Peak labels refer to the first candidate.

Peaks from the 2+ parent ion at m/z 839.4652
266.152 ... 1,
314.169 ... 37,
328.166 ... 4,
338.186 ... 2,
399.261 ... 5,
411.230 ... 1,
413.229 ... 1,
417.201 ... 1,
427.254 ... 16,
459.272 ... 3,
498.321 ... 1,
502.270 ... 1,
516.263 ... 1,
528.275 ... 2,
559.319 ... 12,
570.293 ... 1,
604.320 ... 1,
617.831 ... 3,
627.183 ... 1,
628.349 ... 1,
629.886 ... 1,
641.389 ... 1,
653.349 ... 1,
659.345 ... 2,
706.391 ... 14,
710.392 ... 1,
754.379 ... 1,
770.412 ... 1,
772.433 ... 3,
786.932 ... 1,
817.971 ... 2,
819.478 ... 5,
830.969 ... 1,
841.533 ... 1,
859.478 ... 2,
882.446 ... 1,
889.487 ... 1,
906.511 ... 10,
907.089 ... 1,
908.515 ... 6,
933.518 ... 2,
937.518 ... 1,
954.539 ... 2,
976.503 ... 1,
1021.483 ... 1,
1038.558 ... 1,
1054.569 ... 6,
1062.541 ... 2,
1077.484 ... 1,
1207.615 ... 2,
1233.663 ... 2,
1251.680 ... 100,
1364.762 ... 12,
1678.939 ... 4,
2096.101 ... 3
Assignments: 559.319 y5, 706.391 y6 +F, 819.478 y7 +I, 906.511 y8 +S, 1251.680 y11 +PTF, 1364.762 y12 +I, 314.169 b3 +ALE, 427.254 b4 +I, 772.433 b7 +PTF, 889.487 y8-NH3, 1233.663 y11-H2O, 617.831 y11-NH3 2+, 954.539 b9-H2O, 399.261 a4
Possible peptides:
1. ALEIPTFSIFTPSVR, 0.90
Mods: none
Elemental formula: C79H124N18O22
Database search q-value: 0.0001
Protein: Heptosyltransferase-2 (SAMN05444388_105265, A0A1M5P7M6)
Observed mass: 1676.916 Da
Residues whose order the peaks leave open: A1-E3, P5-F7, T11-R15

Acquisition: Sample species: Flavobacterium johnsoniae. Proteolysis: trypsin. The instrument was timsTOF Pro.